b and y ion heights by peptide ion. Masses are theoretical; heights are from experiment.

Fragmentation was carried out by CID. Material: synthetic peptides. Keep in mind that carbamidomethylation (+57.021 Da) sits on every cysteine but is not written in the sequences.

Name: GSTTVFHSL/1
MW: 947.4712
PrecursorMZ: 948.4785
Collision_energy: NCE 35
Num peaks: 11
347.156 1 b4
356.193 27 y3
446.225 2 b5
503.261 33 y4
593.293 1 b6
602.330 11 y5
703.377 9 y6
730.352 100 b7
804.425 5 y7
817.384 88 b8
891.457 1 y8

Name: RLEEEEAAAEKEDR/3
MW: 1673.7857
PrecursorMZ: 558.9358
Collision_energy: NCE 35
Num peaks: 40
175.119 25 y1
210.098 1 y3++
264.642 1 b4++
270.192 6 b2
274.145 12 y4++
290.146 48 y2
338.667 6 y5++
374.185 35 y6++
393.685 8 b6++
399.235 10 b3
409.704 28 y7++
419.188 47 y3
429.204 24 b7++
445.222 74 y8++
464.722 17 b8++
509.744 14 y9++
528.278 22 b4
547.283 70 y4
574.265 3 y10++
628.810 2 b11++
638.786 5 y11++
657.320 42 b5
676.326 67 y5
693.331 69 b12++
703.307 3 y12++
747.363 78 y6
750.844 100 b13++
759.850 15 y13++
786.363 100 b6
818.400 38 y7
857.400 68 b7
889.437 14 y8
928.437 49 b8
999.474 29 b9
1018.480 2 y9
1128.517 29 b10
1147.523 1 y10
1256.612 1 b11
1276.565 1 y11
1405.608 1 y12

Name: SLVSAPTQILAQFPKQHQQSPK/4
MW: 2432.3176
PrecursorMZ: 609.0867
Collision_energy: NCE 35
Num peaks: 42
201.123 4 b2
242.129 1 y6+++
244.166 1 y2
300.192 4 b3
327.514 1 y8+++
331.198 1 y3
362.690 1 y6++
387.224 2 b4
426.720 1 y7++
451.574 1 y11+++
458.261 1 b5
459.256 1 y4
475.253 1 y12+++
512.948 1 y13+++
539.294 1 y9++
550.642 1 y14+++
587.315 3 y5
593.328 3 y15+++
612.828 1 y10++
616.344 1 b17+++
656.361 1 b7
659.362 27 y17+++
676.857 1 y11++
683.041 11 y18+++
712.052 62 y19+++
712.376 62 y12++
724.374 1 y6
730.727 1 b20+++
745.074 100 y20+++
768.918 1 y13++
782.769 1 y21+++
784.420 1 b8
791.454 1 b15++
825.460 1 y14++
855.483 1 b16++
889.489 1 y15++
897.504 1 b9
980.527 1 y8
988.042 1 b18++
988.539 2 y17++
1010.588 1 b10
1067.574 1 y19++

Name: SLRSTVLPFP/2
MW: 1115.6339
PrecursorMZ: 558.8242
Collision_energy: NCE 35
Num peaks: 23
201.123 1 b2
263.139 3 y2
273.156 1 b5++
322.690 1 b6++
357.224 1 b3
360.192 54 y3
379.232 1 b7++
427.758 16 b8++
444.257 2 b4
458.766 3 y8++
473.276 15 y4
501.293 37 b9++
515.308 2 y9++
545.304 2 b5
572.344 1 y5
644.373 17 b6
673.392 1 y6
757.457 100 b7
760.424 1 y7
854.509 5 b8
916.525 1 y8
1001.578 43 b9
1029.609 1 y9

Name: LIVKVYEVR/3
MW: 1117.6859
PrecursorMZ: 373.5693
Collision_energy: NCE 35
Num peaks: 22
137.597 1 y2++
175.119 5 y1
202.119 1 y3++
227.175 100 b2
227.673 100 b4++
274.187 12 y2
277.207 1 b5++
283.650 5 y4++
326.244 2 b3
333.184 4 y5++
358.739 4 b6++
403.230 10 y3
423.260 3 b7++
454.339 2 b4
472.794 1 b8++
503.308 100 y8++
553.407 2 b5
566.293 17 y4
665.362 44 y5
716.471 1 b6
793.457 1 y6
845.513 1 b7